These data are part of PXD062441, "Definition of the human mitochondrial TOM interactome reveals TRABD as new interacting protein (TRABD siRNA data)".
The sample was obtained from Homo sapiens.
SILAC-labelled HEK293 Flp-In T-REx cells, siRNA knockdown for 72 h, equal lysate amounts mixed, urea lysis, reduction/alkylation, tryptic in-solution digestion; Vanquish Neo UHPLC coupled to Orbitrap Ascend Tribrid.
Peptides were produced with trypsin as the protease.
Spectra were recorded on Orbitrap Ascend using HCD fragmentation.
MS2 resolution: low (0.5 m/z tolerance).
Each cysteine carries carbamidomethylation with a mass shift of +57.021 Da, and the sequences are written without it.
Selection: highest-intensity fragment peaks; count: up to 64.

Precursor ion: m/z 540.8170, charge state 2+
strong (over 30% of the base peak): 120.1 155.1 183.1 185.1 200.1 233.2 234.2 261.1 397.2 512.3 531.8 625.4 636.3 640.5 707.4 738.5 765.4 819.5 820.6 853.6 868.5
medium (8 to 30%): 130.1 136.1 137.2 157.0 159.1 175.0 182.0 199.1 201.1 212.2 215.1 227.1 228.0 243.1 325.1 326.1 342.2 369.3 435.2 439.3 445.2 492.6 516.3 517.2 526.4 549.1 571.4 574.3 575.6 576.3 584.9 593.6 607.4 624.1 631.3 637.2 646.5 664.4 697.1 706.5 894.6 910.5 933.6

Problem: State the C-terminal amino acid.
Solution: Arginine, R.

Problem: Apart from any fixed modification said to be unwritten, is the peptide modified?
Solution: Yes - a heavy SILAC label on R9.

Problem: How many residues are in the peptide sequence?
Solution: It has 9 residues.

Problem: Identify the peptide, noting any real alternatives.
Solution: {"QVDLIDLVR[+10.0083]": "high, 99%"}

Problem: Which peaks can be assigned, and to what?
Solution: 185.1 -> y1+; 200.1 -> a2+; 325.1 -> b3-H2O+; 326.1 -> b3-NH3+; 397.2 -> y3+; 439.3 -> b4-NH3+; 512.3 -> y4+; 531.8 -> p-H2O++; 625.4 -> y5+; 738.5 -> y6+; 853.6 -> y7+

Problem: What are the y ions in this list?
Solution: y1, y3, y4, y5, y6 and y7.

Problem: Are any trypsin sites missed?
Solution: There are none.

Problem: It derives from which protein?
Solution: General transcription factor 3C polypeptide 4 (GTF3C4, Q9UKN8), residues 536 to 544.